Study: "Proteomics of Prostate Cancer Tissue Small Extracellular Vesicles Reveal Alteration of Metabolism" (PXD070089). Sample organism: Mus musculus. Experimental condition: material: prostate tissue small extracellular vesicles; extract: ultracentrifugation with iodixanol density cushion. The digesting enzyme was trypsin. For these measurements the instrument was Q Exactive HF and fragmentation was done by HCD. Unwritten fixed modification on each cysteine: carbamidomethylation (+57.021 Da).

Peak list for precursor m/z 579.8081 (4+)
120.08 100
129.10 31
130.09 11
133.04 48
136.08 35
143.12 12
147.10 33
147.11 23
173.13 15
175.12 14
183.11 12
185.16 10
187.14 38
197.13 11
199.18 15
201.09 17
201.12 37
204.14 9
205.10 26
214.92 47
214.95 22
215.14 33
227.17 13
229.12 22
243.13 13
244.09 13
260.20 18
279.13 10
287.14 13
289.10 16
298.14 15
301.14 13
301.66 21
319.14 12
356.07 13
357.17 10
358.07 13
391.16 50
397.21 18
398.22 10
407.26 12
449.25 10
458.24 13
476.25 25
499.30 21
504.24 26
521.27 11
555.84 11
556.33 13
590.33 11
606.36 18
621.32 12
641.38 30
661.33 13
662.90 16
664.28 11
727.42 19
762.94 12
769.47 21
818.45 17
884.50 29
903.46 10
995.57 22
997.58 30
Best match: FGADICQAELTIIDKPHFIK
Conf.: 99%
PTMs: only the fixed ones; Formula: C106H166N26O30S; Monoisotopic mass: 2315.1984 Da; Matched intensity: 51%; Source protein: Titin (Ttn, A2ASS6); Protein's organism: Mus musculus; Precursor neutral mass: 2315.203 Da
Ions assigned: 147.11: y1, 260.20: y2, 407.26: y3, 204.14: y3(2+), 641.38: y5, 769.47: y6, 884.50: y7, 997.58: y8, 499.30: y8(2+), 555.84: y9(2+), 606.36: y10(2+), 662.90: y11(2+), 727.42: y12(2+), 762.94: y13(2+), 205.10: b2, 391.16: b4, 504.24: b5, 664.28: b6, 129.10: y1-18, 130.09: y1-17, 818.45: y14-17(2+), 476.25: a5, 244.09: internal GAD, 357.17: internal GADI, 398.22: internal HFI, 120.08: imm(F), 133.04: imm(C(cam)), 556.33: y9(2+) iso1